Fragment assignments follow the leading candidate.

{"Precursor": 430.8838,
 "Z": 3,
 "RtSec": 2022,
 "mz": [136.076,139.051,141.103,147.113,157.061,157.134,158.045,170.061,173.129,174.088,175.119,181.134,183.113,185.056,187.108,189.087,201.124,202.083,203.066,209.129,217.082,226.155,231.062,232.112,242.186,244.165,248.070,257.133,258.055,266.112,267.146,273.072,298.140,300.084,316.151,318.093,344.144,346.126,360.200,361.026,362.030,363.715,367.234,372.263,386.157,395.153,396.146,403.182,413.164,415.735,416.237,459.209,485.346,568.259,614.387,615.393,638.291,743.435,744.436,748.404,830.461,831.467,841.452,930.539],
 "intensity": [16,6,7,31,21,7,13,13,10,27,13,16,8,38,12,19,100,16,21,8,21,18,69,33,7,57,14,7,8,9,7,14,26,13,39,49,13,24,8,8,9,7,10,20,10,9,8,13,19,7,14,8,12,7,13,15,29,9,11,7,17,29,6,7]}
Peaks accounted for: 147.113: y1 | 244.165: y2 | 372.263: y3 | 485.346: y4 | 614.387: y5 | 743.435: y6 | 830.461: y7 | 415.735: y7++ | 202.083: b2 | 226.155: y2-H2O | 185.056: b2-NH3 | 174.088: a2 | 298.140: int. VSE-H2O | 316.151: int. VSE | 346.126: int. SEE | 459.209: int. SEEI
Assignment: NSC[+57.0215]VSEEIKPK
Assignment confidence: very high, 99%
Molecular formula: C53H91N15O20S
Intensity explained: 32%
Bonds covered: 8 of 10
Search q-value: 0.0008
From protein: Protein SGT1 homolog (101742272, A0A8R2AQA2)
Location: 7-17

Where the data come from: The biological material was derived from Bombyx mori. The sample: material: whole animal; time: egg, freshly laid (white); stage: egg. Protease for the digest: trypsin. Spectra were recorded on Orbitrap Exploris 480 using HCD fragmentation.